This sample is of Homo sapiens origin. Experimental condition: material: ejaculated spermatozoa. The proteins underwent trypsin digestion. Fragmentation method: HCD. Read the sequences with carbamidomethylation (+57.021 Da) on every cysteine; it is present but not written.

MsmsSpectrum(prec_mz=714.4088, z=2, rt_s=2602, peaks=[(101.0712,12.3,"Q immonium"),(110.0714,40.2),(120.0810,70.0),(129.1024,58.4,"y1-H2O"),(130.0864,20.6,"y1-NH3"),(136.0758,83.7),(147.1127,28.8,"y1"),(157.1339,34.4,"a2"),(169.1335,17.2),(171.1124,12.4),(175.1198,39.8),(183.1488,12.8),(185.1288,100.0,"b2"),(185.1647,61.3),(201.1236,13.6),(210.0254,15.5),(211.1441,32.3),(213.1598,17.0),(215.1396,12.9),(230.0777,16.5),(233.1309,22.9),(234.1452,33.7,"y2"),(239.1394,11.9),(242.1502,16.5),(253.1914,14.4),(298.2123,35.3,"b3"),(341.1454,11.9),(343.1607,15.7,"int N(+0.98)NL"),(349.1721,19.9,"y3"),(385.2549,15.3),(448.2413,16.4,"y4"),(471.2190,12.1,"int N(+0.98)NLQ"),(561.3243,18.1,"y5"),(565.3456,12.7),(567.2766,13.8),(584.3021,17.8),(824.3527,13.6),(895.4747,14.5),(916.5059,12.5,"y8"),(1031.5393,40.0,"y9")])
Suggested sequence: LALVN(+0.98)NLQIVDSK (strong, 90%); alternatively LALVNN(+0.98)LQIVDSK (very weak, 5%)
Chemical formula: C63H110N16O21 | Matched intensity: 43% | Bonds covered: 9 of 12 | Precursor neutral mass: 1426.803 Da